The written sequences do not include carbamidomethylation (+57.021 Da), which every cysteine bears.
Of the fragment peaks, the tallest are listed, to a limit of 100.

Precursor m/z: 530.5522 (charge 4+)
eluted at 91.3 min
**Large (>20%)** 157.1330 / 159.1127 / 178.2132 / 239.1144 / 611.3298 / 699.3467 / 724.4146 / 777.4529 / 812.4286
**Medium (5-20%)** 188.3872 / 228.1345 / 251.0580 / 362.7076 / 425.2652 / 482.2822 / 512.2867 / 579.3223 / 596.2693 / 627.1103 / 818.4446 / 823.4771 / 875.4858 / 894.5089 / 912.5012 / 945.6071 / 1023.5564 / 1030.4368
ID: ALSVLK[GG]EQLEAVLEGHLR (0.90)
Modifications: a diglycine remnant of ubiquitin on K6
Calculated monoisotopic mass: 2118.1797 Da
Mass error: -0.0 ppm
Explained intensity: 40%
Bond coverage: 8 of 17
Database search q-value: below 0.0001
Source protein: Transmembrane protein 94 (TMEM94, Q12767)
Location: 22-39
Protein's organism: Homo sapiens
Measured neutral mass: 2118.180 Da
Assigned peaks: 425.2652: y3, 482.2822: y4, 611.3298: y5, 724.4146: y6, 362.7076: y6^2, 823.4771: y7, 894.5089: y8, 1023.5564: y9, 512.2867: y9^2, 818.4446: y13^2, 157.1330: a2

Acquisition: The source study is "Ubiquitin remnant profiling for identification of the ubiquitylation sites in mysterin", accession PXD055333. Species: Homo sapiens. Sample details: strain: HEK293T; material: cells; genotype: mysterin RING finger mutant (H4014N) overexpression; extract: K-ε-GG ubiquitin remnant peptide enrichment. Protease used: trypsin. The instrument in this experiment was Orbitrap Fusion Lumos; ions were fragmented by HCD.